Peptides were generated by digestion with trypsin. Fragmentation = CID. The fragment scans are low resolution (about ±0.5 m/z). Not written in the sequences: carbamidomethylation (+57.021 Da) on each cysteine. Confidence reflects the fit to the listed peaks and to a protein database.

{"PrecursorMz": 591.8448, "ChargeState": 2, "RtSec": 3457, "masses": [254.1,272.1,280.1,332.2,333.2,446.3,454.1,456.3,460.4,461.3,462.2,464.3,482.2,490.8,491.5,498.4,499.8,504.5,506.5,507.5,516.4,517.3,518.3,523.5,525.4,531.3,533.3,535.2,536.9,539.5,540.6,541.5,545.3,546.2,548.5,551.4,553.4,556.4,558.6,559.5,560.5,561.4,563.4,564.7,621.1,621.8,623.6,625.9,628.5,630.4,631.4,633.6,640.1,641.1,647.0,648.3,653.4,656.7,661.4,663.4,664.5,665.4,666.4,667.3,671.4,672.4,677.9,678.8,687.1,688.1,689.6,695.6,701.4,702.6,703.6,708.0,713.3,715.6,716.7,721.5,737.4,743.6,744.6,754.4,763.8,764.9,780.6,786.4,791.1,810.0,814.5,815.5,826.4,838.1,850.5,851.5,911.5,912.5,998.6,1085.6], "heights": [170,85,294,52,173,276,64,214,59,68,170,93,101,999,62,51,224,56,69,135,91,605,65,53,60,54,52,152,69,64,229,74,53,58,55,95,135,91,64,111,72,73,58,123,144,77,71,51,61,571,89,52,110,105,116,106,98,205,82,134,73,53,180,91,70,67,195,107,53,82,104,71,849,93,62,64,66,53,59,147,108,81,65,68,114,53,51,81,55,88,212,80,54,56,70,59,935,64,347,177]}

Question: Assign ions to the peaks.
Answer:
mz,ion
446.3,y4
517.3,y5 +A
630.4,y6 +L
701.4,y7 +A
814.5,y8 +L
482.2,b5
553.4,b6 +A
666.4,b7 +L
737.4,b8 +A
332.2,y3-17
464.3,b5-18
518.3,y5 13C
631.4,y6 13C
667.3,b7 13C
702.6,y7 13C
815.5,y8 13C

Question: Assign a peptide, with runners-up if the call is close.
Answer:
- LPGTLALAPSSR - secure, 99%